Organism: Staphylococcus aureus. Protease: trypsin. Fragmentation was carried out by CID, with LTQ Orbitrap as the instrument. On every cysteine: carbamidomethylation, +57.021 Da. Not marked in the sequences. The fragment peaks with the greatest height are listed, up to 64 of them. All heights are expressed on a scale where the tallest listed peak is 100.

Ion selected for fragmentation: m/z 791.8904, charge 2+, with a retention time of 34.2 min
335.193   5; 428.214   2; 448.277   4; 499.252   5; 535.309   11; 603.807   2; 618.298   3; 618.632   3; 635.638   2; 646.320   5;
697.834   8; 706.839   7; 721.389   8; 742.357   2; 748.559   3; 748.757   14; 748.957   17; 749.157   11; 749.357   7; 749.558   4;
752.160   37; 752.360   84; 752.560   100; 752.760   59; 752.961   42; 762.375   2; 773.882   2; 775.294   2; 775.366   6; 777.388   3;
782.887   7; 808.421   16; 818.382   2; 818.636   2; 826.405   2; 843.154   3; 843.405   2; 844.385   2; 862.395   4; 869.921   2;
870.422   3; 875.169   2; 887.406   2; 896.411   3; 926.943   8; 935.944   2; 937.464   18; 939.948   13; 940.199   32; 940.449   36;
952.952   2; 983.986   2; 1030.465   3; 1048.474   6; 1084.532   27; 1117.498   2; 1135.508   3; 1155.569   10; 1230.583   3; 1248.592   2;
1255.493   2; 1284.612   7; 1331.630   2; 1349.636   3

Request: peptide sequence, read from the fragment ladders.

Given a precursor m/z of 791.8904 and a charge of 2+, the neutral mass equals 1581.766 Da.

y series | from C-terminus | start H2O + H+ (19.018):
y 335.193: +316.175 = a stretch of undetermined residues
y 448.277: +113.084 = L/I
y 535.309: +87.032 = S
y 721.389: +186.080 = W
y 808.421: +87.032 = S
y 937.464: +129.043 = E
y 1084.532: +147.068 = F
y 1155.569: +71.037 = A
y 1284.612: +129.043 = E
From the last y ion to the whole peptide (MH+): 298.16 = a stretch of undetermined residues

The b series is read from the N-terminus and starts from a proton (1.007):
b 428.214: +427.207 = a stretch of undetermined residues
b 499.252: +71.038 = A
b 646.320: +147.068 = F
b 775.366: +129.046 = E
b 862.395: +87.029 = S
b 1048.474: +186.079 = W
b 1135.508: +87.034 = S
b 1248.592: +113.084 = L/I
b 1349.636: +101.044 = T
The gap from the last b ion to the whole peptide (MH+, less water) is 215.13, which corresponds to a gap, perhaps K + S

Combined: [298.16]EAFESWSLT[215.13]. These steps give only the mass of each gap. I and L are not distinguished.

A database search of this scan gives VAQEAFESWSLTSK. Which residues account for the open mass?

Gap 298.16 -> VAQ (298.164)
Gap 215.13 -> SK (215.127)
Its calculated mass is 1581.767 Da, and the precursor gives 1581.766.

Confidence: firm
Annotation: 335.193: y(3)+, 448.277: y(4)+, 535.309: y(5)+, 721.389: y(6)+, 808.421: y(7)+, 937.464: y(8)+, 1084.532: y(9)+, 1155.569: y(10)+, 1284.612: y(11)+, 706.839: y(12)++, 742.357: y(13)++, 428.214: b(4)+, 499.252: b(5)+, 646.320: b(6)+, 775.366: b(7)+, 862.395: b(8)+, 1048.474: b(9)+, 1135.508: b(10)+, 1248.592: b(11)+, 1349.636: b(12)+, 697.834: y(12)-H2O++, 844.385: b(8)-H2O+, 1030.465: b(9)-H2O+, 1117.498: b(10)-H2O+, 1230.583: b(11)-H2O+, 1331.630: b(12)-H2O+, 782.887: precursor-H2O++